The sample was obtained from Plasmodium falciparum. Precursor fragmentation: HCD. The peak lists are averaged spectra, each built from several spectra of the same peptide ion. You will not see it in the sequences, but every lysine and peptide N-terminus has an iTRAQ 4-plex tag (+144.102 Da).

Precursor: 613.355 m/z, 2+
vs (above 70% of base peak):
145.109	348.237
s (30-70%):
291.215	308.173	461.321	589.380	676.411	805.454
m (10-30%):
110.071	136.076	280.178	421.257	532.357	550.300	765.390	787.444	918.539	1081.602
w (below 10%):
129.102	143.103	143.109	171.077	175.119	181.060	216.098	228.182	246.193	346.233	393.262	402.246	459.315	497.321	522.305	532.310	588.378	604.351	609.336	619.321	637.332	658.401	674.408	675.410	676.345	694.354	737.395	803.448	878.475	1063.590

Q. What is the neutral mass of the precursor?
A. Multiplying (m/z − 1.00728) by 2 gives a neutral mass of 1224.695 Da.

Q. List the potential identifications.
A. YIESGALGK
Probability: 99%

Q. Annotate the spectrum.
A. 136.076 -> imm Y, 145.109 -> intact tag, 216.098 -> internal SGA, 280.178 -> a1, 291.215 -> y1, 308.173 -> b1, 348.237 -> y2, 393.262 -> a2, 421.257 -> b2, 461.321 -> y3, 522.305 -> a3, 532.357 -> y4, 550.300 -> b3, 589.380 -> y5, 604.351 -> prec-H2O^2, 609.336 -> a4, 619.321 -> b4-H2O, 637.332 -> b4, 658.401 -> y6-H2O, 676.345 -> b5-H2O, 676.411 -> y6, 694.354 -> b5, 737.395 -> a6, 765.390 -> b6, 787.444 -> y7-H2O, 805.454 -> y7, 878.475 -> b7, 918.539 -> y8

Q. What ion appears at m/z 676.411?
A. That peak, m/z 676.411, is y6: the last 6 residues (SGALGK), charge 1+.